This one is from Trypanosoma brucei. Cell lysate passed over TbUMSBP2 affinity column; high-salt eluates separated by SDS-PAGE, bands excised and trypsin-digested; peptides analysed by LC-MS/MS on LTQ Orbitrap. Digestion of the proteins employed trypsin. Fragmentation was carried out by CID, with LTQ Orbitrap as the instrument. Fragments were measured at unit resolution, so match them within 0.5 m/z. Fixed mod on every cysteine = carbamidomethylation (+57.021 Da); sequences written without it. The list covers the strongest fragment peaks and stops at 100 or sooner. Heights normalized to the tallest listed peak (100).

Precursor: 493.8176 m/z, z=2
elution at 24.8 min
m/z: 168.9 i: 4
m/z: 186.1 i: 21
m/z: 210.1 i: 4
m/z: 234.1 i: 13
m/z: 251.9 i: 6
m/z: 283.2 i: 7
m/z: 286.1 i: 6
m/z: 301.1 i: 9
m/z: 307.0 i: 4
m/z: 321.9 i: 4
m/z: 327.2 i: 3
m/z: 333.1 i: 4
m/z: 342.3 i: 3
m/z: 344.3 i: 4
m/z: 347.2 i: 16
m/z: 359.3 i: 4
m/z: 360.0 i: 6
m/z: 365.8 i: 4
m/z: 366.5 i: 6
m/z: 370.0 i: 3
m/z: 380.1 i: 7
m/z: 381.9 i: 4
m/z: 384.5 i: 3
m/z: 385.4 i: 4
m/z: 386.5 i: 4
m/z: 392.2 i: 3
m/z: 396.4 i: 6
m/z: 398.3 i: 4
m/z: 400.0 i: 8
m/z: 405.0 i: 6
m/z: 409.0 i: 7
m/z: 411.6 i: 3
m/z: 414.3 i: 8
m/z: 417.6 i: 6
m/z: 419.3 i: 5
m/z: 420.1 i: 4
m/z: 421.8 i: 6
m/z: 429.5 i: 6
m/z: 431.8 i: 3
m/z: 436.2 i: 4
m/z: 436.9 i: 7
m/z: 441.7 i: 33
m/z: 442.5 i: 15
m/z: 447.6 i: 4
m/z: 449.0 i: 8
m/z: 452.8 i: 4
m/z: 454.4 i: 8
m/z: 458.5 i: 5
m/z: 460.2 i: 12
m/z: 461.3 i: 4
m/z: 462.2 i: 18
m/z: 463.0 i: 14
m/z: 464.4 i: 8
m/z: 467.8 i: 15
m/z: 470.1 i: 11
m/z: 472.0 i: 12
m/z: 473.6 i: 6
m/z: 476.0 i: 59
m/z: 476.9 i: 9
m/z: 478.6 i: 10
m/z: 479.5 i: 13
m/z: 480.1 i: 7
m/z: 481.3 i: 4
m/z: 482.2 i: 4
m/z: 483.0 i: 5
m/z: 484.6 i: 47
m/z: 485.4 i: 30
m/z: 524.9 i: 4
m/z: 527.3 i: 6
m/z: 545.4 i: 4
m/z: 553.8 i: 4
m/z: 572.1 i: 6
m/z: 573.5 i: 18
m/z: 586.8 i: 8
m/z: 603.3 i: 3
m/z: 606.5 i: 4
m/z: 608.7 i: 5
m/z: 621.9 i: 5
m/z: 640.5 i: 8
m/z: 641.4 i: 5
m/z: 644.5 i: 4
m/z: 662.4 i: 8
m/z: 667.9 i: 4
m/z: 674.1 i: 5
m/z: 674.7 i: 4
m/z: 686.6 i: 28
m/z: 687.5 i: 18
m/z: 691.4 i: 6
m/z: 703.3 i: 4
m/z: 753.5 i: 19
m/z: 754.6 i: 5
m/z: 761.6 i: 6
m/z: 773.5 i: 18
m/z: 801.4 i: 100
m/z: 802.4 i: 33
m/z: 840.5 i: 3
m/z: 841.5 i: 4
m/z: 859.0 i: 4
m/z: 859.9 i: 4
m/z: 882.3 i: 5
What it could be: {"GKDILIISK": "99%"}
PTMs: none | Monoisotopic mass: 985.6172 Da | Intensity explained: 33% | Cleavages seen: 7 of 8 | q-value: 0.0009 | Residues whose order the peaks leave open: G1-K2
Fragment assignments: 186.1 -> b2 | 234.1 -> y2 | 283.2 -> b3-H2O | 301.1 -> b3 | 347.2 -> y3 | 414.3 -> b4 | 484.6 -> prec-H2O 2+ | 527.3 -> b5 | 640.5 -> b6 | 686.6 -> y6 | 753.5 -> b7 | 754.6 -> b7 13C | 801.4 -> y7 | 802.4 -> y7 13C | 840.5 -> b8